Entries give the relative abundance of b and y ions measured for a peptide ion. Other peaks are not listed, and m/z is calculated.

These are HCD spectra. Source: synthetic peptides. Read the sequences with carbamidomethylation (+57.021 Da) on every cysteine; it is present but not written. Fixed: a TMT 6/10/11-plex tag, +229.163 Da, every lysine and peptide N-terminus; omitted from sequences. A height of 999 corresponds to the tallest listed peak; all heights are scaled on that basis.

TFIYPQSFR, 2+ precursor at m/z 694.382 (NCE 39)
175.119 | 470 <y1>
322.187 | 100 <y2>
331.218 | 480 <b1>
409.219 | 80 <y3>
478.286 | 629 <b2>
537.278 | 30 <y4>
591.370 | 939 <b3>
634.331 | 430 <y5>
754.434 | 999 <b4>
797.394 | 340 <y6>
910.478 | 240 <y7>
979.545 | 100 <b6>
1057.547 | 380 <y8>
1066.577 | 60 <b7>

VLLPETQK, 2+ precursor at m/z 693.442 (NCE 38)
329.239 | 749 <b1>
376.276 | 230 <y1>
416.242 | 50 <y5^2>
442.323 | 999 <b2>
472.784 | 10 <y6^2>
504.334 | 110 <y2>
555.407 | 639 <b3>
605.382 | 210 <y3>
734.425 | 50 <y4>
781.502 | 50 <b5>
831.477 | 819 <y5>
882.550 | 20 <b6>
944.561 | 140 <y6>
1010.608 | 10 <b7>
1057.646 | 130 <y7>

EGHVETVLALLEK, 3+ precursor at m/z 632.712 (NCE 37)
277.150 | 238 <b3^2>
326.684 | 190 <b4^2>
376.276 | 444 <y1>
391.206 | 555 <b5^2>
416.234 | 32 <b2>
441.730 | 999 <b6^2>
491.264 | 444 <b7^2>
505.318 | 714 <y2>
547.806 | 285 <b8^2>
553.293 | 380 <b3>
583.324 | 127 <b9^2>
618.402 | 587 <y3>
652.362 | 111 <b4>
731.486 | 317 <y4>
781.404 | 79 <b5>
802.524 | 301 <y5>
882.452 | 63 <b6>
915.608 | 143 <y6>
981.520 | 48 <b7>
1014.676 | 16 <y7>
1094.604 | 16 <b8>
1165.641 | 32 <b9>

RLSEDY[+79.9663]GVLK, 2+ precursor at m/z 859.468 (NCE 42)
376.276 | 999 <y1>
386.271 | 669 <b1>
489.360 | 380 <y2>
499.355 | 120 <b2>
565.758 | 40 <b7^2>
586.387 | 70 <b3>
588.428 | 60 <y3>
645.450 | 180 <y4>
715.430 | 230 <b4>
830.457 | 729 <b5>
888.479 | 140 <y5>

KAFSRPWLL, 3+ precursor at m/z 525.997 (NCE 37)
132.102 | 500 <y1>
245.186 | 562 <y2>
294.218 | 749 <b1^2>
329.736 | 500 <b2^2>
403.270 | 999 <b3^2>
446.786 | 562 <b4^2>
524.837 | 749 <b5^2>
528.318 | 375 <y4>
573.363 | 187 <b6^2>
666.403 | 312 <b7^2>
684.419 | 62 <y5>
722.945 | 125 <b8^2>
771.451 | 312 <y6>
918.520 | 250 <y7>
989.557 | 624 <y8>

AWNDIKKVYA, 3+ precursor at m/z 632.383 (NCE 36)
253.118 | 10 <y2>
301.207 | 240 <b1>
487.287 | 70 <b2>
533.855 | 80 <y5^2>
590.397 | 999 <y6^2>
593.853 | 90 <b6^2>
601.330 | 60 <b3>
647.910 | 50 <y7^2>
704.932 | 110 <y8^2>
709.445 | 80 <y4>
716.357 | 529 <b4>
797.971 | 220 <y9^2>
829.441 | 30 <b5>
1066.703 | 20 <y5>

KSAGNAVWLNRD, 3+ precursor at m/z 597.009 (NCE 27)
290.146 | 30 <y2>
294.218 | 120 <b1^2>
337.734 | 70 <b2^2>
352.180 | 20 <y5^2>
373.252 | 200 <b3^2>
401.763 | 110 <b4^2>
404.189 | 60 <y3>
458.784 | 270 <b5^2>
494.303 | 579 <b6^2>
517.273 | 120 <y4>
543.837 | 999 <b7^2>
636.877 | 410 <b8^2>
693.419 | 160 <b9^2>
703.352 | 300 <y5>
750.440 | 70 <b10^2>
802.421 | 90 <y6>
1044.522 | 70 <y9>
1202.591 | 30 <y11>

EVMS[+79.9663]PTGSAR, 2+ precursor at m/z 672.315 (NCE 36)
175.119 | 949 <y1>
246.156 | 130 <y2>
333.188 | 70 <y3>
359.213 | 869 <b1>
390.210 | 210 <y4>
458.281 | 539 <b2>
491.257 | 30 <y5>
588.310 | 999 <y6>
589.322 | 450 <b3>